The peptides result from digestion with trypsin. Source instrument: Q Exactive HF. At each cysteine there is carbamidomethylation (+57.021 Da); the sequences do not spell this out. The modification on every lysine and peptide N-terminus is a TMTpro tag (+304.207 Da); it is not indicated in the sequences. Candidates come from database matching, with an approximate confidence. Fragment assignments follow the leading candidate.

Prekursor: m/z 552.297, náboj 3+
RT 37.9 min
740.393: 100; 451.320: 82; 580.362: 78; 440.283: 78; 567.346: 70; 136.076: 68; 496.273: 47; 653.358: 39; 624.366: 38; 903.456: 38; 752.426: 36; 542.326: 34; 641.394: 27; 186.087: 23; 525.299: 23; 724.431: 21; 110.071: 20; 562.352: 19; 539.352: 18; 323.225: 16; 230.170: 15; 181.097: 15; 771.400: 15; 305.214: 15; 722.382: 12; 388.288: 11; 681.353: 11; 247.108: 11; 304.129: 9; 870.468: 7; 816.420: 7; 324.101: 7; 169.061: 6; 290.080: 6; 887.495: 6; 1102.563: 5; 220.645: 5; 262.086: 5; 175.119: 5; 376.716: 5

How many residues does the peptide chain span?
It has 8 residues.

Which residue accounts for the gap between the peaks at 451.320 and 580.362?
Subtraction gives 129.042, which matches the residue mass of glutamate (E) (129.043).

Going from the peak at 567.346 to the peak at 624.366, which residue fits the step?
The difference is 57.020, which corresponds to glycine (G), residue mass 57.021.

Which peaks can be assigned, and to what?
imm Y (136.076); internal-GQ (186.087); internal-CE-CO (262.086); internal-CE (290.080); tag ion (305.214); internal-YC (324.101); y1 (451.320); a2 (539.352); y2-H2O (562.352); b2 (567.346); y2 (580.362); b3 (624.366); y3-H2O (722.382); a4 (724.431); y3 (740.393); b4 (752.426); y4 (903.456)

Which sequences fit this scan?
1. VYGQYCEK (0.99)

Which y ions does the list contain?
y1, y2, y3 and y4.

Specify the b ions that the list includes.
b2, b3 and b4.